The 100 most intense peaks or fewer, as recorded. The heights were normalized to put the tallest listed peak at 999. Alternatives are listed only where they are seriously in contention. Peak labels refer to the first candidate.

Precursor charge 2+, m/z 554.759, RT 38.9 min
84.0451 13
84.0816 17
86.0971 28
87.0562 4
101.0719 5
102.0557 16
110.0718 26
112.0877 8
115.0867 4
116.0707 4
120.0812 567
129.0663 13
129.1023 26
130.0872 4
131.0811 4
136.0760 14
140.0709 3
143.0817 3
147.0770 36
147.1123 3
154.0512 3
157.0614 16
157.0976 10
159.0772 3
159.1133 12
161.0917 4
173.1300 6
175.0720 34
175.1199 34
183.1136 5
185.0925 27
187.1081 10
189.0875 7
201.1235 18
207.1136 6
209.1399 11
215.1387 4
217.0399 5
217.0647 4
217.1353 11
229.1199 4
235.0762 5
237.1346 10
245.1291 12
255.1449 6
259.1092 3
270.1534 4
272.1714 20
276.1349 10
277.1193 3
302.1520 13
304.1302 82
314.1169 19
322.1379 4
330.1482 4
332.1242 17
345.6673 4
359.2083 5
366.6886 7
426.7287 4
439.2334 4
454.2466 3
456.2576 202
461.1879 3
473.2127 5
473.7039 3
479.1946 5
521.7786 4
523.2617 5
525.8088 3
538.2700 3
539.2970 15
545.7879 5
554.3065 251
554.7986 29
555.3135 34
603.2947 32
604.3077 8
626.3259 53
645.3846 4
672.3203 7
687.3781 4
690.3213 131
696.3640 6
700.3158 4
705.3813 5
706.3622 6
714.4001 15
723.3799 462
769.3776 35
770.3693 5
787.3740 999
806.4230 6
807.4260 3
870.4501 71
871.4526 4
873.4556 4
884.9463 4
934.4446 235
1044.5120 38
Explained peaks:
y7: 787.3740
F immonium: 120.0812
y7-CH4SO: 723.3799
y8: 934.4446
y4: 456.2576
y6: 690.3213
b3-H2O: 304.1302
y8-CH4SO: 870.4501
y6-CH4SO: 626.3259
a2: 147.0770
y7-H2O: 769.3776
b2: 175.0720
y1: 175.1199
y5: 603.2947
internal PS: 185.0925
y2: 272.1714
b2-H2O: 157.0614
y5-CH4SO: 539.2970
y5++: 302.1520
internal FP: 245.1291
internal FP-CO: 217.1353
internal PS-CO: 157.0976
R-NH3 immonium: 112.0877
y6-H2O: 672.3203
y2-NH3: 255.1449
internal SM[+15.9949]: 235.0762
y3: 359.2083
internal FPSM[+15.9949]: 479.1946
y5-CH4SO++: 270.1534
y6++: 345.6673
y4-NH3: 439.2334
y8-CH4SO isotope: 871.4526
internal SM[+15.9949]-H2O: 217.0647
b3: 322.1379
Candidate peptides: {"SSFPSM[+15.9949]PSPR": "99%"}
Intensity explained: 79%; Backbone bonds with an ion: 8 of 9; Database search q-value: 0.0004; Protein: Max-interacting protein 1 (MXI1, P50539); Protein's organism: Homo sapiens; Neutral mass: 1107.503 Da; Order not fixed by the main ion series: none

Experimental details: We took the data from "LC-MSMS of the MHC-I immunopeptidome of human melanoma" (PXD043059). The sample is from Homo sapiens. Sample details: extract: MHC class I immunoprecipitated peptides. Prep note: protease digestion skipped. Which instrument? orbitrap.